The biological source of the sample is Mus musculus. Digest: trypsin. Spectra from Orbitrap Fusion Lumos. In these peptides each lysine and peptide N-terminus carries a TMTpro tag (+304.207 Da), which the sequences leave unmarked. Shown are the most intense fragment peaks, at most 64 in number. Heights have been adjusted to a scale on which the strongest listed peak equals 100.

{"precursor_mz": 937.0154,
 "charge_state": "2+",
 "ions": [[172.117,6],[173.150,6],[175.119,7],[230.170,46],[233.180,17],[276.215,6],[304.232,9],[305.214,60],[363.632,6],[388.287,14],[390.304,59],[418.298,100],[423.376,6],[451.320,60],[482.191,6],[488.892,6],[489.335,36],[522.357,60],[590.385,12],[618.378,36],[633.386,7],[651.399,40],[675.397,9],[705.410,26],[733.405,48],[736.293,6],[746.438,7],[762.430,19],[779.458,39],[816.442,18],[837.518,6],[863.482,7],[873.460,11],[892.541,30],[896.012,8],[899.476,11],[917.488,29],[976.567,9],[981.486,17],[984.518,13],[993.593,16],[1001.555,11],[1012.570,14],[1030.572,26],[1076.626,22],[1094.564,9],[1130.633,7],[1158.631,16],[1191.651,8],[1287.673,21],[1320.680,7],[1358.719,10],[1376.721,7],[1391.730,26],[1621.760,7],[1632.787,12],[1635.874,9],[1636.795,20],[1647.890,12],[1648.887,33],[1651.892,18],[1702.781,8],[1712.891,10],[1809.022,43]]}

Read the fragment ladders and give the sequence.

With a charge of 2+, the precursor at m/z 937.0154 amounts to 1872.016 Da as a neutral molecule.

From a start of water plus a proton (19.018), the y ions read from the C-terminal end:
y1 451.320: +432.302 = K(+304.21)
y2 522.357: +71.037 = A
y3 651.399: +129.042 = E
y4 779.458: +128.059 = Q
y5 892.541: +113.083 = L/I
y6 993.593: +101.052 = T
Subtracting the last y ion from MH+: 879.43 = residues left unassigned

b ions: N-terminus first, starting mass one proton (1.007):
b1 418.298: +417.291 = L/I with the terminal +304.21
b2 489.335: +71.037 = A
b3 618.378: +129.043 = E
b4 733.405: +115.027 = D
b6 981.486: +248.081 = a gap, perhaps M(+15.99) + T
b7 1094.564: +113.078 = L/I

From b 733.405, y 993.593 and the neutral mass: 147.03 = M(+15.99)

So the match is IAEDM[Oxidation]TIQEAK, and its mass works out to 1872.016 Da. The steps do not tell L from I, so the letters chosen there are not shown by the ladders.

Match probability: 0.99
Ion assignments: y1 at 451.320, y2 at 522.357, y3 at 651.399, y4 at 779.458, y5 at 892.541, y6 at 993.593, b1 at 418.298, b2 at 489.335, b3 at 618.378, b4 at 733.405, b6 at 981.486, b7 at 1094.564, y3-H2O at 633.386, y4-NH3 at 762.430, y6-NH3 at 976.567, y7-CH4SO at 1076.626, y8-CH4SO at 1191.651, y10-CH4SO at 1391.730, b5-CH4SO at 816.442, b6-CH4SO at 917.488, b7-CH4SO at 1030.572, b8-CH4SO at 1158.631, b9-CH4SO at 1287.673, b10-CH4SO at 1358.719, a1 at 390.304, a3 at 590.385, a4 at 705.410, cleaved tag at 305.214